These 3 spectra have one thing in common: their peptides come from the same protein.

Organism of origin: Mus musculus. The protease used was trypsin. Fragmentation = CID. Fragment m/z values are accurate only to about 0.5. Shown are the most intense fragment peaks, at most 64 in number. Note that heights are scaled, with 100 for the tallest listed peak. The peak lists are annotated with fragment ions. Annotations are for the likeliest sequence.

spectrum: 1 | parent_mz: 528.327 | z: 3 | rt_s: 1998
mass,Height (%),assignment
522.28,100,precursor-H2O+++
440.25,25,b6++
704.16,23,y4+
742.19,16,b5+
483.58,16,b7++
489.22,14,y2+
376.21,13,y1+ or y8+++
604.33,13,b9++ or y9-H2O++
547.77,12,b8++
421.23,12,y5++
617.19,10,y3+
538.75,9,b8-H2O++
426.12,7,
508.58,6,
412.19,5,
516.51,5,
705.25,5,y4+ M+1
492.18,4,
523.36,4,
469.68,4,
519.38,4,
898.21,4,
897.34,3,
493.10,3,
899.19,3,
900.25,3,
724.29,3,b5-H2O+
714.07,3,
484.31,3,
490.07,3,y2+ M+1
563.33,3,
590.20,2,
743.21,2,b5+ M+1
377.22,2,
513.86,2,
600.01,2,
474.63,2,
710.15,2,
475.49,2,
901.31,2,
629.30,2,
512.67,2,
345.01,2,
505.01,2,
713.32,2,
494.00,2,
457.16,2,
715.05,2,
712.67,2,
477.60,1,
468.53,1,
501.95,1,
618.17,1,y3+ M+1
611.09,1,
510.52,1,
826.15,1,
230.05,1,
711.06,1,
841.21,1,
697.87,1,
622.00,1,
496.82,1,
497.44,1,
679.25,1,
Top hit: [+229.1629]-QVATLHSQLK[+229.1629]
Conf.: 0.99
Alternatives: none found

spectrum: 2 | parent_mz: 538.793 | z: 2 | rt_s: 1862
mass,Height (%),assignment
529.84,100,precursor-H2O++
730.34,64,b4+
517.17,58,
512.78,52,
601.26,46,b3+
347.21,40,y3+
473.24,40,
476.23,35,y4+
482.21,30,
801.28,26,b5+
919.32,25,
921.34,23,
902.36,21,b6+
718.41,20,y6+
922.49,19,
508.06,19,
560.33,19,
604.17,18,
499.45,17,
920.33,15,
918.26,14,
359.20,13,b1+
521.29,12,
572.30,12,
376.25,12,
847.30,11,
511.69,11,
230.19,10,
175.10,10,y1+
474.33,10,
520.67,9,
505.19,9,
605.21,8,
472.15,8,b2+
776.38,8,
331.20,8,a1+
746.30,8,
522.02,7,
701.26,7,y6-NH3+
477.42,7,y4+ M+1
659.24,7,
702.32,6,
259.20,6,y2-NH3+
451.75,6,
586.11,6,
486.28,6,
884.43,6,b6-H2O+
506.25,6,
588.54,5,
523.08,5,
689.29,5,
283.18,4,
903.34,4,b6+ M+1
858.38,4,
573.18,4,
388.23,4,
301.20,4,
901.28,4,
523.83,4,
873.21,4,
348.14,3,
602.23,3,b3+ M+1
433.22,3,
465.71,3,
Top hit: [+229.1629]-ELEEATR
Conf.: 0.99
Alternatives: none found

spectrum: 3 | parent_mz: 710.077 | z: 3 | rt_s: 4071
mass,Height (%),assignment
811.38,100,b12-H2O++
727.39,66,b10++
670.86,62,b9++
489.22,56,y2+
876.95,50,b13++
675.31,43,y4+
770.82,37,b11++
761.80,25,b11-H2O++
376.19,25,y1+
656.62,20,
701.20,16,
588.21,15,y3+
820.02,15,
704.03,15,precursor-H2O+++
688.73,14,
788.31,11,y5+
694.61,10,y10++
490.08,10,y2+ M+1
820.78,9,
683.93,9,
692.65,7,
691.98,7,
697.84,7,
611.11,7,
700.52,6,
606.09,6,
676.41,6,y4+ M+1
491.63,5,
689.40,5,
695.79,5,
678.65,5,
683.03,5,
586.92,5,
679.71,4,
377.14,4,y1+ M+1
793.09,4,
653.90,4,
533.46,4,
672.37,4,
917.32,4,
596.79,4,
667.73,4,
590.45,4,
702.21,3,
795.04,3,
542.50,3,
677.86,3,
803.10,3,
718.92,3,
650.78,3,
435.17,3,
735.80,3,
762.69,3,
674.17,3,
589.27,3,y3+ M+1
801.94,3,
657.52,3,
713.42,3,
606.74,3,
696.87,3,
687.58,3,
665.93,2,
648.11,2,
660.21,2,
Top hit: [+229.1629]-TWHSQLTQEISVLK[+229.1629]
Conf.: 0.99
Alternatives: none found

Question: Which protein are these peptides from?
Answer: Protein KIBRA (Wwc1, Q5SXA9).

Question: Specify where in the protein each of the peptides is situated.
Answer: ELEEATR (408-414), QVATLHSQLK (415-424), TWHSQLTQEISVLK (992-1005).

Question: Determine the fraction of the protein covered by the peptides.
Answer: Covered residues: 31/1104 (3%).